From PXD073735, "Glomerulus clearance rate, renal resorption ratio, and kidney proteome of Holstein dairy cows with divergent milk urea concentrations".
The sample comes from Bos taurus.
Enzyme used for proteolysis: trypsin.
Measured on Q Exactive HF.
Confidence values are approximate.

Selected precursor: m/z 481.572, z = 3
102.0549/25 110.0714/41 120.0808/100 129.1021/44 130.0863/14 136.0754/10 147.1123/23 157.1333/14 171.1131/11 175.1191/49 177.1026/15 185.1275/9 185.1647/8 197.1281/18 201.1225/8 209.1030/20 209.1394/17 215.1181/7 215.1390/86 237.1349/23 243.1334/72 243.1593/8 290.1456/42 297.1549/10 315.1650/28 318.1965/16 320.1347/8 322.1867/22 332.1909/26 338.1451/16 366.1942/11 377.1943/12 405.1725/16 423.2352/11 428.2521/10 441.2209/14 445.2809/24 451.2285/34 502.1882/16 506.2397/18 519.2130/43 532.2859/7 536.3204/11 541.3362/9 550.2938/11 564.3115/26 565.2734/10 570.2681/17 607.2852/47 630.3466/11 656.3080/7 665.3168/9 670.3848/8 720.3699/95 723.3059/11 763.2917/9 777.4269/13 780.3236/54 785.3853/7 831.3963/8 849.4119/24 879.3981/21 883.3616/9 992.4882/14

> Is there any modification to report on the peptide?
None to report.

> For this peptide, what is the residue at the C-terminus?
That is arginine (R).

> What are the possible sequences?
LEAHLVGGFNDDR
Estimated confidence: 99%

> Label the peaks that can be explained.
{"102.0549": "immonium E", "110.0714": "immonium H", "120.0808": "immonium F", "175.1191": "y1", "209.1030": "int AH", "215.1390": "a2", "243.1334": "b2", "290.1456": "y2", "320.1347": "int EAH-H2O", "322.1867": "int AHL", "332.1909": "b6(2+)", "338.1451": "int EAH", "405.1725": "y3", "423.2352": "a4", "451.2285": "b4", "502.1882": "y4-NH3", "519.2130": "y4", "536.3204": "a5", "564.3115": "b5", "565.2734": "y10(2+)", "656.3080": "y12-H2O(2+)", "665.3168": "y12(2+)", "723.3059": "y6", "763.2917": "y7-NH3", "777.4269": "b8", "780.3236": "y7", "879.3981": "y8", "992.4882": "y9"}
Likely interfering peptide: LELTEMAR [z=2] - y3 377.1943, y4 506.2397, y5 607.2852, y6 720.3699, y7 849.4119